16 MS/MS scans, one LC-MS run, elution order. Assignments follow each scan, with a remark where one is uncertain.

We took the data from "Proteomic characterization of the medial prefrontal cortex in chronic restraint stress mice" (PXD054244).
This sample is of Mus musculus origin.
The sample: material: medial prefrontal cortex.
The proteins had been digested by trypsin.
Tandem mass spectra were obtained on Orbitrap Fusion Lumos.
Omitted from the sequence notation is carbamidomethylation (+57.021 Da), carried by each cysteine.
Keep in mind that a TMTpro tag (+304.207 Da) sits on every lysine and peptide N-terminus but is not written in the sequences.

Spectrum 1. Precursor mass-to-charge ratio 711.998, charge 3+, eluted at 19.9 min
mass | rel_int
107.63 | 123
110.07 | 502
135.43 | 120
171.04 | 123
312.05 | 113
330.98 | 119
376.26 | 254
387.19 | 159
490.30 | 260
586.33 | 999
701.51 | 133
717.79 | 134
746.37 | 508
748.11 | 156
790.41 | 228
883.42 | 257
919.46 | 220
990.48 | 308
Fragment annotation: imm H at 110.07, b1 at 376.26, b2 at 490.30, y5 at 586.33, y6 at 746.37, b5 at 790.41, y7 at 883.42, b6 at 919.46, b7 at 990.48
Top hit: ANQGDEACTHCPINSR 99%
Bonds covered: 8 of 15

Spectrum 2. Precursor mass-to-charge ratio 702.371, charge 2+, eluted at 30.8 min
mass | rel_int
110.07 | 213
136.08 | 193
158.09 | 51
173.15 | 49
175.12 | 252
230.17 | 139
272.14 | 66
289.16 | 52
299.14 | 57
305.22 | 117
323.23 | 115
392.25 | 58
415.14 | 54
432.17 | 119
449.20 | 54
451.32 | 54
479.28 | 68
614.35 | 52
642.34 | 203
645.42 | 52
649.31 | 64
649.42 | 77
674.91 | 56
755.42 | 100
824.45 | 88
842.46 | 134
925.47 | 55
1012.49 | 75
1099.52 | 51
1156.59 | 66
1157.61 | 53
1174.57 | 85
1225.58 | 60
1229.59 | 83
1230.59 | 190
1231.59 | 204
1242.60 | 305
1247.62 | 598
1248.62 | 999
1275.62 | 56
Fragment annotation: imm Y at 136.08, y1-NH3 at 158.09, y1 at 175.12, y2-NH3 at 272.14, y2 at 289.16, whole tag at 305.22, b1 at 392.25, y3-NH3 at 432.17, y3 at 449.20, b2 at 479.28, a3 at 614.35, b3 at 642.34, y5 at 649.31, b4 at 755.42, b5-H2O at 824.45, b5 at 842.46, y7 at 925.47, y8 at 1012.49
Top hit: SSYISICNR 99%
Bonds covered: 8 of 8

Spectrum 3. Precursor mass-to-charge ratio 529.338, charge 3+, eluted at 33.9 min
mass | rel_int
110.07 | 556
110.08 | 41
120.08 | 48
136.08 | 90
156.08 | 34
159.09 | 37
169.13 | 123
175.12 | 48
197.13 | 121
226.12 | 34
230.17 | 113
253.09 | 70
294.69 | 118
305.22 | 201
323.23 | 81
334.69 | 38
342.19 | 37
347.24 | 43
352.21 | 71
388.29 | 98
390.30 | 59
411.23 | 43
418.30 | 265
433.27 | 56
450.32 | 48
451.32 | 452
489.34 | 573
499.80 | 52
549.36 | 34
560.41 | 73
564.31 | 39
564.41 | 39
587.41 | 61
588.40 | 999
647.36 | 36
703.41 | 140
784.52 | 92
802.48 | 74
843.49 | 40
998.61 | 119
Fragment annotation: imm H at 110.07, int. VP-CO at 169.13, int. VP at 197.13, int. DH at 253.09, y2^2 at 294.69, whole tag at 305.22, y3^2 at 352.21, a1 at 390.30, int. PVVD at 411.23, b1 at 418.30, y1 at 451.32, b2 at 489.34, y6^2 at 499.80, a3 at 560.41, b3 at 588.40, y3 at 703.41, b5 at 784.52, y4 at 802.48, b7 at 998.61
Top hit: LAVPVVDHK 99%
Bonds covered: 7 of 8

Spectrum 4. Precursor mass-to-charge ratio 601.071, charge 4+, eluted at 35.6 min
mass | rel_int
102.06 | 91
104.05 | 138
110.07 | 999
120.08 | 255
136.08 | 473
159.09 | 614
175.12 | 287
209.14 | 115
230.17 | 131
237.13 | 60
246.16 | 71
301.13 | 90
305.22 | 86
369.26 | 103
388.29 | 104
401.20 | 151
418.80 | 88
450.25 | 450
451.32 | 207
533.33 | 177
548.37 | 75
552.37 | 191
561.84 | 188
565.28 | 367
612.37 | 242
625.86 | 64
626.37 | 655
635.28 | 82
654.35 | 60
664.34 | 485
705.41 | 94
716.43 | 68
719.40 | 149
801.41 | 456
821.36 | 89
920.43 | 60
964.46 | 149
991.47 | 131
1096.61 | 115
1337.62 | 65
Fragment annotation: imm E at 102.06, imm H at 110.07, imm F at 120.08, imm Y at 136.08, imm W at 159.09, y1 at 175.12, int. HV-CO at 209.14, int. HV at 237.13, int. YH at 301.13, whole tag at 305.22, b1^2 at 369.26, y6^2 at 401.20, b2^2 at 418.80, y3 at 450.25, b4^2 at 533.33, b5^2 at 561.84, y4 at 565.28, b6^2 at 626.37, y5 at 664.34, b7^2 at 719.40, y6 at 801.41, y7 at 964.46
Top hit: KVNDGEWYHVDFQR 99%
Bonds covered: 11 of 13

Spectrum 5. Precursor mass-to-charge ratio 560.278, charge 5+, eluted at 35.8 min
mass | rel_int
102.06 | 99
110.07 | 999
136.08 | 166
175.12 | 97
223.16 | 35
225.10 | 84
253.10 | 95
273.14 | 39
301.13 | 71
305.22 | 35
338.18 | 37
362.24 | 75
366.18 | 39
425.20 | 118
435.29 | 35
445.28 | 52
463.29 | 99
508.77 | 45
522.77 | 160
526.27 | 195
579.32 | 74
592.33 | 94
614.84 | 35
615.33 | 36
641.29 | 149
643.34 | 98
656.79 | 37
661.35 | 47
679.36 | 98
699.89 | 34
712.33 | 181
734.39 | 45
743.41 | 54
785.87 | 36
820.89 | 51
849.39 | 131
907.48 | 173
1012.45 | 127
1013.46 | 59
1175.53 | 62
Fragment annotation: imm E at 102.06, imm H at 110.07, imm Y at 136.08, y1 at 175.12, int. SH at 225.10, int. DH at 253.10, int. HY-CO at 273.14, int. HY at 301.13, whole tag at 305.22, y2 at 338.18, b1 at 362.24, int. LDH at 366.18, y7^2 at 425.20, a2 at 435.29, b2-H2O at 445.28, b2 at 463.29, b7^2 at 522.77, y4 at 526.27, b8^2 at 579.32, b3 at 592.33, b9^2 at 614.84, y5 at 641.29, b10^2 at 643.34, y10^2 at 656.79, b4-H2O at 661.35, b4 at 679.36, b11^2 at 699.89, y6 at 712.33, b12-H2O^2 at 734.39, b12^2 at 743.41, y14^2 at 820.89, y7 at 849.39, b6 at 907.48, y8 at 1012.45, y9 at 1175.53
Top hit: GTESLDHLAGLSHYYHADTSYR 99%
Bonds covered: 19 of 21

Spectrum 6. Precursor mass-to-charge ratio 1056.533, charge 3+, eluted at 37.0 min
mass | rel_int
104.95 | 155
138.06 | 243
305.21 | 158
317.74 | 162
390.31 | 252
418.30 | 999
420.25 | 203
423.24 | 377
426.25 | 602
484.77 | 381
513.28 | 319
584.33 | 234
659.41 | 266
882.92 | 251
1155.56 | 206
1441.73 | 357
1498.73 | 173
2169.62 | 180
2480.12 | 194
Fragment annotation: a1 at 390.31, b1 at 418.30, y4 at 426.25, y5 at 513.28, b4 at 659.41
Top hit: LPSGPTEAEGQADLGPSTSEQNLASPGPR 60%

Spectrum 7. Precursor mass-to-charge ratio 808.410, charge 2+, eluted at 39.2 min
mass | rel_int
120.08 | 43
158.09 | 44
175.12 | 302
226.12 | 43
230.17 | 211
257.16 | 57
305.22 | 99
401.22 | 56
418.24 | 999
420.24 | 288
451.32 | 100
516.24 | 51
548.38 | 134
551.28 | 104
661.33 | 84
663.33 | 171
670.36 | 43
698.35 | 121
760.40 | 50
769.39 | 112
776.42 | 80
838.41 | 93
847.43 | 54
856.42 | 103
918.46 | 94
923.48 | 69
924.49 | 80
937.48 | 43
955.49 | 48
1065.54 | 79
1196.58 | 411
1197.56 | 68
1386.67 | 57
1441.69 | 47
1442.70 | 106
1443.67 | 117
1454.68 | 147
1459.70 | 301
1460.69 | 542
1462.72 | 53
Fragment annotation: imm F at 120.08, y1-NH3 at 158.09, y1 at 175.12, y2-NH3 at 257.16, whole tag at 305.22, y4-NH3 at 401.22, y4 at 418.24, b1 at 420.24, y5-NH3 at 516.24, b2 at 551.28, y7 at 661.33, a3 at 670.36, b3 at 698.35, y8 at 760.40, b4 at 769.39, b5-H2O at 838.41, y9 at 847.43, b5 at 856.42, y10 at 918.46, b6-H2O at 937.48, b6 at 955.49, y11 at 1065.54, y12 at 1196.58, b12 at 1441.69
Top hit: DMFASVGADGSVR 99%
Bonds covered: 8 of 12

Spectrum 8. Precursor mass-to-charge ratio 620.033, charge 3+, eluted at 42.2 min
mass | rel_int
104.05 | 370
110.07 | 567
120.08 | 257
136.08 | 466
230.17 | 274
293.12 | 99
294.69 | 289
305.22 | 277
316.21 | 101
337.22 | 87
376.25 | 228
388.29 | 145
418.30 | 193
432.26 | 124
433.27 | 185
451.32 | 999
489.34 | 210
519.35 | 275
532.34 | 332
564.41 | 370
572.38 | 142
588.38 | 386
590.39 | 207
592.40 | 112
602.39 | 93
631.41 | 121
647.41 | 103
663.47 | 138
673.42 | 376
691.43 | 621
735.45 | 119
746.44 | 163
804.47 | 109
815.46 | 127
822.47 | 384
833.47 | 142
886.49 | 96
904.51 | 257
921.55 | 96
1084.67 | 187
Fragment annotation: imm M at 104.05, imm H at 110.07, imm F at 120.08, y2^2 at 294.69, whole tag at 305.22, b1 at 376.25, y1 at 451.32, b2 at 489.34, b3-H2O at 572.38, y2 at 588.38, b3 at 590.39, b4-H2O at 673.42, b4 at 691.43, y3 at 735.45, b5-H2O at 804.47, b5 at 822.47, b6 at 921.55
Top hit: ALTTMVTTFHK 99%
Bonds covered: 9 of 10

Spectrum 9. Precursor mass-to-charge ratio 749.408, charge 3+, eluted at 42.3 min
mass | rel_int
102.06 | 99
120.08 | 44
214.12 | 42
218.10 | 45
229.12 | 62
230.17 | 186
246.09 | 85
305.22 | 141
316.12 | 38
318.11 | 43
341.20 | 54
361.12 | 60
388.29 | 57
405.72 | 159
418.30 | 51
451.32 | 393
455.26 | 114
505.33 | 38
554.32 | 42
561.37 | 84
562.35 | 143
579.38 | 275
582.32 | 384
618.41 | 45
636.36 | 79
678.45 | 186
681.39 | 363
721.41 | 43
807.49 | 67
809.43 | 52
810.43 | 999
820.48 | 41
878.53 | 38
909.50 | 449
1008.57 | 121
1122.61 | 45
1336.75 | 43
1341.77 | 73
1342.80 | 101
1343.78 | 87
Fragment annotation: imm E at 102.06, int. VN at 214.12, int. NM-CO at 218.10, int. VE at 229.12, int. NM at 246.09, whole tag at 305.22, int. MDA at 318.11, int. NMD at 361.12, y1 at 451.32, a3 at 554.32, y2-H2O at 561.37, y2-NH3 at 562.35, y2 at 579.38, b3 at 582.32, y3 at 678.45, b4 at 681.39, y4 at 807.49, b5 at 810.43, y5 at 878.53, b6 at 909.50, b7 at 1008.57, b8 at 1122.61
Top hit: GGYVEVVNMDAEVQK 99%
Bonds covered: 11 of 14

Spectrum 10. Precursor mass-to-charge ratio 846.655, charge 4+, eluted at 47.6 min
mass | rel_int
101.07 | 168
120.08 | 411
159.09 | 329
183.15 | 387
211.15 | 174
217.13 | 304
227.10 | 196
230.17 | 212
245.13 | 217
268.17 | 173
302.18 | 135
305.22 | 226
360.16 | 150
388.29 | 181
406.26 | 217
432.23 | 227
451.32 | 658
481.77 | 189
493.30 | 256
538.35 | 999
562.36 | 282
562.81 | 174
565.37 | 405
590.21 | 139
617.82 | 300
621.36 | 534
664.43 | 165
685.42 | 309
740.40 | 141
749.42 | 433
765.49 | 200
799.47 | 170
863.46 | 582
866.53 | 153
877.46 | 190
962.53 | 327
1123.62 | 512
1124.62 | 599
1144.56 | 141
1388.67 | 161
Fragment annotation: imm Q at 101.07, imm F at 120.08, imm W at 159.09, int. PF-CO at 217.13, int. PF at 245.13, whole tag at 305.22, int. PFD at 360.16, b1 at 406.26, y1 at 451.32, b2 at 493.30, y2 at 538.35, int. PFDDD at 590.21, b3 at 621.36, y3 at 685.42, b4 at 749.42, y4 at 799.47, b5 at 863.46, b6 at 962.53, y7 at 1144.56, y9 at 1388.67
Top hit: TSQQNVSNASEGSTWNPFDDDNFSK 99%
Bonds covered: 12 of 24

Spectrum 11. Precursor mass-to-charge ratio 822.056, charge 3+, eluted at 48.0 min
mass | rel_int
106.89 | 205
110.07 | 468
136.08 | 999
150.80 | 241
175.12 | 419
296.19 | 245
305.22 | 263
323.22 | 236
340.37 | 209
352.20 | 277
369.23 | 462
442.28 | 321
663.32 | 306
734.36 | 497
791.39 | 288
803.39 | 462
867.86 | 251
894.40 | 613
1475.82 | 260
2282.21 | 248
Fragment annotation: imm Y at 136.08, y1 at 175.12, y3-NH3 at 352.20, y3 at 369.23, b4 at 663.32, b5 at 734.36, y6 at 791.39, b6 at 894.40
Top hit: DGEGACYTSLISDVCYPPR 90%
Bonds covered: 6 of 18

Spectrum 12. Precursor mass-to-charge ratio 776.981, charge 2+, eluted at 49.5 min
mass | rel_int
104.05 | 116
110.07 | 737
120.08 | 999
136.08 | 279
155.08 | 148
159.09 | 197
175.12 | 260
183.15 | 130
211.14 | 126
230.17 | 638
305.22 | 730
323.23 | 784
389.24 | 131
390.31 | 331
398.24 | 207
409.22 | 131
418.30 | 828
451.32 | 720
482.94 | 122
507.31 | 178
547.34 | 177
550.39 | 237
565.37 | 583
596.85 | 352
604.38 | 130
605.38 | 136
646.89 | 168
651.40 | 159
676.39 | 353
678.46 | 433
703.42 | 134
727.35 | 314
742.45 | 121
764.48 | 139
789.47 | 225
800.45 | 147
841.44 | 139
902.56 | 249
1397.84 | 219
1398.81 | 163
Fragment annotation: whole tag at 305.22, a1 at 390.31, b1 at 418.30, y1 at 451.32, b2 at 547.34, y3 at 651.40, b3 at 676.39, y4 at 764.48, b4 at 789.47, b5 at 902.56
Top hit: IEELLAEK 99%
Bonds covered: 6 of 7

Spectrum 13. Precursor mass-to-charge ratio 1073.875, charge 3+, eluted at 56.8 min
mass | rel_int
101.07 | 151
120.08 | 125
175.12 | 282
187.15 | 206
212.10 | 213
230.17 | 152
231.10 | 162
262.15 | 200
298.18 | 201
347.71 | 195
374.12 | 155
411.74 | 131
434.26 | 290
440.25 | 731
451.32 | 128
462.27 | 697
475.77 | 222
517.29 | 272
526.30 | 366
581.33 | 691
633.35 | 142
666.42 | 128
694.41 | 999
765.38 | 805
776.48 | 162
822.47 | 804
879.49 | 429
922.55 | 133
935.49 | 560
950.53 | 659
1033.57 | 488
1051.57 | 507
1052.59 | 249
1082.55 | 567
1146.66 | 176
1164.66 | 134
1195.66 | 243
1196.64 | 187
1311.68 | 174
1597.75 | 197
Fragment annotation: imm Q at 101.07, imm F at 120.08, y1 at 175.12, int. TE at 231.10, y2 at 262.15, b1 at 434.26, y4 at 462.27, b2 at 581.33, a3 at 666.42, b3 at 694.41, y7 at 765.38, b4 at 822.47, b5 at 879.49, y9 at 935.49, b6 at 950.53, b7-H2O at 1033.57, b7 at 1051.57, y10 at 1082.55, b8-H2O at 1146.66, b8 at 1164.66
Top hit: EFLQGATITEASAGNDDIFGLSTDSLSR 99%
Bonds covered: 14 of 27

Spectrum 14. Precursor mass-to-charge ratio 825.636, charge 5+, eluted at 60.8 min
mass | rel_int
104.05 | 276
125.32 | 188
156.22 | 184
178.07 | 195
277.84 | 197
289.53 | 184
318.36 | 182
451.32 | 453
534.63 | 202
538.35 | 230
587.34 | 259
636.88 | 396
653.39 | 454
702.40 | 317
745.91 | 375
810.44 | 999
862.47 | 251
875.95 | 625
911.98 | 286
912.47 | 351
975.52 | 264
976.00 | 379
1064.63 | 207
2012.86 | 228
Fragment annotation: imm M at 104.05, y1 at 451.32, y2 at 538.35, b5^2 at 587.34, b6^2 at 636.88, y3 at 653.39, b7^2 at 702.40, b8^2 at 745.91, b9^2 at 810.44, b10^2 at 875.95, y5 at 912.47, b12^2 at 975.52
Top hit: KYSADVMSEMAQIAEALLQAGANPNMQDSK 90%
Bonds covered: 11 of 29

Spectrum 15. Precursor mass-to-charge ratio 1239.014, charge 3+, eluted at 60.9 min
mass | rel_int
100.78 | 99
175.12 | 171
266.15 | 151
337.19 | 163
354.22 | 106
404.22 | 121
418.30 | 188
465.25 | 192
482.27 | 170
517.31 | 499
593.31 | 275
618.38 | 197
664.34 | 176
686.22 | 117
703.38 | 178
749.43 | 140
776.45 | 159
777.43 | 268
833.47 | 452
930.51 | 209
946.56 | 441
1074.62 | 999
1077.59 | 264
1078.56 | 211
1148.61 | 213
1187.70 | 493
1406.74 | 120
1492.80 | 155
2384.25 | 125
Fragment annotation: y1 at 175.12, int. PPA at 266.15, int. PPAA at 337.19, y3 at 404.22, b1 at 418.30, int. PPAAQ at 465.25, y4 at 517.31, int. PPAAQQ at 593.31, b3 at 618.38, y6 at 703.38, b5 at 776.45, b6 at 833.47, y9 at 930.51, b7 at 946.56, b8 at 1074.62, y10 at 1077.59, y11 at 1148.61, b9 at 1187.70, y15 at 1492.80
Top hit: LAEGTGLQIPPAAQQALQMSGSLAFGAVADLQTR 90%
Bonds covered: 15 of 33

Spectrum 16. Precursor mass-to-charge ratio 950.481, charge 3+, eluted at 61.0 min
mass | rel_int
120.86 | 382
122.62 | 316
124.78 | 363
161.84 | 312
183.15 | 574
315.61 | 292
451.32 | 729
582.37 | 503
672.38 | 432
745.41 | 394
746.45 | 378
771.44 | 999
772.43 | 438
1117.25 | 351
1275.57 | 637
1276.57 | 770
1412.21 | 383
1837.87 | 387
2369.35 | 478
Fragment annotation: y1 at 451.32, y2 at 582.37, b3 at 672.38, y3 at 745.41, b4 at 771.44, b9 at 1275.57, b9+i at 1276.57
Top hit: FYGVCGDGDPLIMVFEYMK 90%
Bonds covered: 6 of 18